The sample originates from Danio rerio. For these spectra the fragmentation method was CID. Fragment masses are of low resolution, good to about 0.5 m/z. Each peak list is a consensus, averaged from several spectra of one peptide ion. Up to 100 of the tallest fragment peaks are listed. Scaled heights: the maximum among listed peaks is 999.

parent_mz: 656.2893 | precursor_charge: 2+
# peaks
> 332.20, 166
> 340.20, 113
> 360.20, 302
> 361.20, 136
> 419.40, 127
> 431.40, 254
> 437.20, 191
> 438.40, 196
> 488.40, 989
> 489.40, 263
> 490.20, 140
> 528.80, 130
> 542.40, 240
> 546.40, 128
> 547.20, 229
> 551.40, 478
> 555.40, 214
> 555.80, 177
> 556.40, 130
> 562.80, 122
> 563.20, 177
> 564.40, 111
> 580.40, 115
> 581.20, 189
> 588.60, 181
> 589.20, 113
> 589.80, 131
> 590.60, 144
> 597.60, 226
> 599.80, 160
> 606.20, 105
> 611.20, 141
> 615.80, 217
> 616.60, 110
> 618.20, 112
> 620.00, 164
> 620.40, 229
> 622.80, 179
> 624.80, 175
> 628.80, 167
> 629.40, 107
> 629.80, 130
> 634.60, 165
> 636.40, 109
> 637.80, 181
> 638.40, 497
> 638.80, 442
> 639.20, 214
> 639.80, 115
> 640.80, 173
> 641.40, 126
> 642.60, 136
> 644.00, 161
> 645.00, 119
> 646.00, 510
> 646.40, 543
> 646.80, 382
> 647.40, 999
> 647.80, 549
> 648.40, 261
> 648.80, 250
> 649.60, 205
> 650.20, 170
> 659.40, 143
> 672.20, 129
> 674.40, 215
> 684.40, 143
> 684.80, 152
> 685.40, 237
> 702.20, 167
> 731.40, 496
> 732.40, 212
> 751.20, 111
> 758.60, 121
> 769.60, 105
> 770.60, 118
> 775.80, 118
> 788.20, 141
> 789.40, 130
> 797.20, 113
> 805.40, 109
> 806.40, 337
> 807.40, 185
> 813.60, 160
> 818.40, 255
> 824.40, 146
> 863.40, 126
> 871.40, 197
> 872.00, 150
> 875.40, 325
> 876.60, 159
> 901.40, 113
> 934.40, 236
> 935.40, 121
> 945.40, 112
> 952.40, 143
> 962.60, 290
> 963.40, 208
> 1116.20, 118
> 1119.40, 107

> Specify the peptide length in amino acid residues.
Length: 13 residues.

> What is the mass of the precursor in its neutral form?
M = (m/z − 1.00728) × 2 = 1310.564 Da.

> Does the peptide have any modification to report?
None.

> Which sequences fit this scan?
DSFSGSGWGAGQR
Chance of being right: 99%

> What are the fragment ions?
332.20 b3-H2O, 360.20 y3, 431.40 y4, 437.20 b4, 488.40 y5, 489.40 y5 13C, 581.20 b6, 620.40 b7-H2O, 638.40 b7, 647.40 precursor-H2O++, 674.40 y6, 731.40 y7, 732.40 y7 13C, 806.40 b8-H2O, 807.40 b8-H2O 13C, 818.40 y8, 824.40 b8, 863.40 b9-H2O, 875.40 y9, 876.60 y9 13C, 952.40 b10, 962.60 y10, 963.40 y10 13C

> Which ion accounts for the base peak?
For m/z 647.40, the assignment is precursor-H2O++: the whole peptide after loss of water.

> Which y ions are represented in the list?
y3, y4, y5, y6, y7, y8, y9 and y10.

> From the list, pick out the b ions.
b4, b6, b7, b8 and b10.

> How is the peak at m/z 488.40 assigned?
The peak at m/z 488.40 is the ion y5, which here means the last 5 residues (GAGQR), charge 1+.